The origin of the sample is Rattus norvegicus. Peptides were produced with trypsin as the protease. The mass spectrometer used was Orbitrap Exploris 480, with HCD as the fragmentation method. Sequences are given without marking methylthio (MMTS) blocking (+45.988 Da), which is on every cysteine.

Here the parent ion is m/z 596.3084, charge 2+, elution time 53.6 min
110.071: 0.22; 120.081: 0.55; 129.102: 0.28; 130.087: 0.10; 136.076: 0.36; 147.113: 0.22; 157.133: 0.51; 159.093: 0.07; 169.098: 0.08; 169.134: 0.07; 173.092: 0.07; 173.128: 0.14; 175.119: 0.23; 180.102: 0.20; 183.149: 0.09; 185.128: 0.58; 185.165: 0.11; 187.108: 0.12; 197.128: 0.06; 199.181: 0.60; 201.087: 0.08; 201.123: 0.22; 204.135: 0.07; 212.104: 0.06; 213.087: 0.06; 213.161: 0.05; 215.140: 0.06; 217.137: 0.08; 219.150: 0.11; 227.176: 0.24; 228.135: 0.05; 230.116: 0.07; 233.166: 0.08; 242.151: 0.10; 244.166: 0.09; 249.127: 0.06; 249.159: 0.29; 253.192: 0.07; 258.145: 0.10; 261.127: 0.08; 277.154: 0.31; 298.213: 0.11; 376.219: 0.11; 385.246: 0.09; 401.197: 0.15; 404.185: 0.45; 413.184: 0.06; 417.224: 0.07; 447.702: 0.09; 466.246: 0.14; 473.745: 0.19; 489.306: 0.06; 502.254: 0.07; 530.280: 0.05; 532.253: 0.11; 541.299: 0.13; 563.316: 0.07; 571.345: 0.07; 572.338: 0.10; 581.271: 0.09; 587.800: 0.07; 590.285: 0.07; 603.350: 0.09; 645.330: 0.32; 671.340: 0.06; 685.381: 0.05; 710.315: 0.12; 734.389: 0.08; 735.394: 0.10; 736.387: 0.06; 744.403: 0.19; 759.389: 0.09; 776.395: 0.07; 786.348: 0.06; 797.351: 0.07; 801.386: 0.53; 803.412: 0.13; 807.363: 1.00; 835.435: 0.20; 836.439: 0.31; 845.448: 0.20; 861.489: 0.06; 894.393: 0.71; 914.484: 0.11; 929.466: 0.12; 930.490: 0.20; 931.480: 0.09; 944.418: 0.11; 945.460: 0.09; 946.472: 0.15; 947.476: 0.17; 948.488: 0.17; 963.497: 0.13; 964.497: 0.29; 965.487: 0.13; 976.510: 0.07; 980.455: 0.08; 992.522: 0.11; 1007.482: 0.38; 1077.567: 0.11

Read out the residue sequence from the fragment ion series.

Taking the precursor at m/z 596.3084 with its charge of 2+, we get a neutral mass of 1190.602 Da.

The y series goes from the C-terminus, and its starting value is water plus a proton (19.018):
y1 175.119: +156.101 = R
y3 466.246: +291.127 = possibly Q + Y
y4 581.271: +115.025 = D
y5 710.315: +129.044 = E
y6 807.363: +97.048 = P
y7 894.393: +87.030 = S
y8 1007.482: +113.089 = L/I
From the last y ion to the intact peptide (MH+): 184.13 = possibly A + L/I

The b-ion series, read from the N-terminus, with a start of 1.007 (one proton):
b2 185.128: +184.121 = possibly A + L/I
b3 298.213: +113.085 = L/I
b4 385.246: +87.033 = S

That gives [184.121 Da]LSPED[291.127 Da]R; these steps do not settle the rest. Leu and Ile weigh the same, so both are written L.

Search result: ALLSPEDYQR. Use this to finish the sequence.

Gap 184.121 -> AL (184.121)
Gap 291.127 -> YQ (291.122)
The peptide's calculated mass is 1190.593 Da.

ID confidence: secure, 99%
Ions assigned: 136.076 = Imm-Y | 157.133 = a2 | 175.119 = y1 | 185.128 = b2 | 298.213 = b3 | 385.246 = b4 | 404.185 = y6^2 | 447.702 = y7^2 | 466.246 = y3 | 581.271 = y4 | 587.800 = precursor-NH3^2 | 710.315 = y5 | 807.363 = y6 | 894.393 = y7 | 1007.482 = y8
Probable co-eluting peptide: LLQTMNLTQK/2 at m/z 595.34, with 147.113 = y1 | 227.176 = b2 | 376.219 = y3 | 489.306 = y4 | 603.350 = y5 | 734.389 = y6 | 835.435 = y7 | 963.497 = y8